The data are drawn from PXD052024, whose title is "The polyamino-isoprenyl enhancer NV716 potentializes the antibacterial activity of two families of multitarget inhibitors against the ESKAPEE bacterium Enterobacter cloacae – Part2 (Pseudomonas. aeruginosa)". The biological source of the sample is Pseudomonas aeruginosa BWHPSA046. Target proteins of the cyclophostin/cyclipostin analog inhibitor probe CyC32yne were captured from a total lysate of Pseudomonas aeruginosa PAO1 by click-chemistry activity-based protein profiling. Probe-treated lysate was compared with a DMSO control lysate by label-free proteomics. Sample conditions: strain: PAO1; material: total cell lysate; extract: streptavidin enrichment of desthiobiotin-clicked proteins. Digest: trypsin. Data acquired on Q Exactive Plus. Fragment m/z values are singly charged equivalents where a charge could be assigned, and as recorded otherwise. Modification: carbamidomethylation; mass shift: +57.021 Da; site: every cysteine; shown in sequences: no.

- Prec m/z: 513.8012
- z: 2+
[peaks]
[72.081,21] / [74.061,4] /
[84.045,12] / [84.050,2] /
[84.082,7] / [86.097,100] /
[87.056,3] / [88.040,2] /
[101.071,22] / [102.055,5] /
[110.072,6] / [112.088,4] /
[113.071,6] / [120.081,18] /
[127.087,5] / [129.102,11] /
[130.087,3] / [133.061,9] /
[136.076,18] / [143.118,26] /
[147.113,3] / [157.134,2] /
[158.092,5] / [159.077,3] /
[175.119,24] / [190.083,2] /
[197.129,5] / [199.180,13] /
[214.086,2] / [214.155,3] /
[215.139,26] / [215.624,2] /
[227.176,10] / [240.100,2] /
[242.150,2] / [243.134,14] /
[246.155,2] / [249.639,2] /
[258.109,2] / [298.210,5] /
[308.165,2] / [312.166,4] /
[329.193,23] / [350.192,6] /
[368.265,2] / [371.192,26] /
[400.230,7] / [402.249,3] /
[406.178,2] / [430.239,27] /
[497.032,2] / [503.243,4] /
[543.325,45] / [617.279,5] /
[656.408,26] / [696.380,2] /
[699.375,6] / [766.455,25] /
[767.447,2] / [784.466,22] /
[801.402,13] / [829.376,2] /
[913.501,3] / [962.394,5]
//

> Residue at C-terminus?
R (arginine).

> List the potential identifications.
1. LEQILTPGR (confidence 99%)

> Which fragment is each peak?
mz,ion
86.10,Imm-L/I
543.33,y5
430.24,y4
215.14,a2
371.19,b3
656.41,y6
766.46,y7-H2O
175.12,y1
329.19,y3
784.47,y7
101.07,Imm-Q
243.13,b2
199.18,int IL-CO
84.05,Imm-E-H2O
227.18,int IL
158.09,y1-NH3
102.06,Imm-E
74.06,Imm-T
312.17,y3-NH3
112.09,Imm-R-NH3
214.16,int QI-CO
913.50,y8
242.15,int QI
258.11,int EQ
215.62,y4++

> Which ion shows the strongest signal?
Identity of m/z 86.097: Imm-L/I - the immonium ion of leucine or isoleucine.